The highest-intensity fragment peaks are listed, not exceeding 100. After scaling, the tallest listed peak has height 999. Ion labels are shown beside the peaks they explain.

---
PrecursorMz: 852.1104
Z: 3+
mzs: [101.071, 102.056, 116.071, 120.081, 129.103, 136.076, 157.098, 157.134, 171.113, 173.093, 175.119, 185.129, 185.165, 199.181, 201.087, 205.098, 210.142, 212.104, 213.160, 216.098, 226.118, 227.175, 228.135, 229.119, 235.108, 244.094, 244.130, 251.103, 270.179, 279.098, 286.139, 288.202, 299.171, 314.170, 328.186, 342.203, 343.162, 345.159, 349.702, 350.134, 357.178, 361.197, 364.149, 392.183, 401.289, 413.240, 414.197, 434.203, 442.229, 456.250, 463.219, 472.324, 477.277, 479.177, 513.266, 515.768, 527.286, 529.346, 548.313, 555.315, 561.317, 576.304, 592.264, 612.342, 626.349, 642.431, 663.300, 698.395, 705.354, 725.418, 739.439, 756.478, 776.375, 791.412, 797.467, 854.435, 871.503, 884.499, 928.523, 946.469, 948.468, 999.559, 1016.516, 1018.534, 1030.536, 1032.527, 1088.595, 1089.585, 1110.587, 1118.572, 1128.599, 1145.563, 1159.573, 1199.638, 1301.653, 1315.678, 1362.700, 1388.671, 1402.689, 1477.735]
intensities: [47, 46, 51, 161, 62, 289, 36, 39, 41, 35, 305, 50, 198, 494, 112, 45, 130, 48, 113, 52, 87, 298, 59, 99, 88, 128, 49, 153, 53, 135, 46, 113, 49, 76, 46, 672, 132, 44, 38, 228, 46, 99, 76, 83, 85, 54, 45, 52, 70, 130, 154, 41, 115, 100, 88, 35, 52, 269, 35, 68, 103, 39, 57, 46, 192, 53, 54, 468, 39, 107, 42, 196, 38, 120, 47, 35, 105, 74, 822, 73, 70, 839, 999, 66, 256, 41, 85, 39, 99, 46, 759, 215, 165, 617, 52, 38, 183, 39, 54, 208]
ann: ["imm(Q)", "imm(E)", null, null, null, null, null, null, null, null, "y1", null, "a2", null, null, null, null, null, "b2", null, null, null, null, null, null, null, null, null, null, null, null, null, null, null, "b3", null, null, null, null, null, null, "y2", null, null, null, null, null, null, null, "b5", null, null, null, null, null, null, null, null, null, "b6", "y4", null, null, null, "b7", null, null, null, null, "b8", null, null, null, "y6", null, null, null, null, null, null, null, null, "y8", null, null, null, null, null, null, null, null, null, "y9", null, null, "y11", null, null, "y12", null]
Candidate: VLDGAVAVLDAQSGVE(+14.02)PQTETVWR
Estimated confidence: 45%
Not ruled out: VLDGAVAVLD(+14.02)AQSGVEPQTETVWR (30%)

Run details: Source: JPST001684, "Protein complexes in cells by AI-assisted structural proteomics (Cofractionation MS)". Species: Bacillus subtilis subsp. subtilis str. 168. Experimental condition: strain: 168. For digestion, trypsin was used. Instrument for these spectra: Q Exactive.